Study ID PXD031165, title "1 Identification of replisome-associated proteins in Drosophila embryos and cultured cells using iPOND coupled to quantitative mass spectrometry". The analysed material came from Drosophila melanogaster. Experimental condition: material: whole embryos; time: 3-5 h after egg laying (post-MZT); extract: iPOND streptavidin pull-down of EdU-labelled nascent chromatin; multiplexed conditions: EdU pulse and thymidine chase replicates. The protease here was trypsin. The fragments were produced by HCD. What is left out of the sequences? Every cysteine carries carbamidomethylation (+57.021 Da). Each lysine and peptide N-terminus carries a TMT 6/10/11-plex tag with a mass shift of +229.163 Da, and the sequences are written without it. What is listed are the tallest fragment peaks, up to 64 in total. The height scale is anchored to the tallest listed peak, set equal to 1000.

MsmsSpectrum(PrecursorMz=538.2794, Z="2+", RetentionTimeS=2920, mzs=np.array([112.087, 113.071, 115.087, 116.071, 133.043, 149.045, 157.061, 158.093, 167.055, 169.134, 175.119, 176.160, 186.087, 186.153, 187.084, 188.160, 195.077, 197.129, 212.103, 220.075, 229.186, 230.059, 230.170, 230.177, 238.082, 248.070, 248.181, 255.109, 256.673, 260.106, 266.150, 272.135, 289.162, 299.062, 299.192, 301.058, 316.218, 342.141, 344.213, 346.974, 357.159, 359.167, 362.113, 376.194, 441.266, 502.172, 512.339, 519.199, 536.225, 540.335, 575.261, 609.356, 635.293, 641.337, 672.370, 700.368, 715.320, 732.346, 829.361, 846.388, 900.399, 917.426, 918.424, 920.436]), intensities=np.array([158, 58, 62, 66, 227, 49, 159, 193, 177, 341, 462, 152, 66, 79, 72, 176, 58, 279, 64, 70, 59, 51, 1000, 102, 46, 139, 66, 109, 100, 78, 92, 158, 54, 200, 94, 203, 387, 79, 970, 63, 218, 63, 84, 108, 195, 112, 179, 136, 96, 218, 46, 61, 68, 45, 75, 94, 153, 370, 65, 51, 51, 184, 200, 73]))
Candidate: NPVCSNR (secure, 99%)
Modified residues: only the fixed ones
Elemental formula: C40[13C]4H75N14[15N]O14S
Matched intensity: 58%
Source protein: DNA replication licensing factor Mcm6 (Mcm6, Q9V461)
Residues: 176-182
Neutral mass: 1074.544 Da
Assignments: Imm-R-NH3 = 112.087 | Imm-C(cam) = 133.043 | y1-NH3 = 158.093 | y1 = 175.119 | tag ion = 230.170 | y4-NH3²⁺ = 260.106 | y2-NH3 = 272.135 | y2 = 289.162 | a1 = 316.218 | b1 = 344.213 | internal PVC = 357.159 | y3-NH3 = 359.167 | internal CSN = 362.113 | y3 = 376.194 | b2 = 441.266 | a3 = 512.339 | y4-NH3 = 519.199 | y4 = 536.225 | b3 = 540.335 | y5 = 635.293 | a4 = 672.370 | b4 = 700.368 | y6-NH3 = 715.320 | y6 = 732.346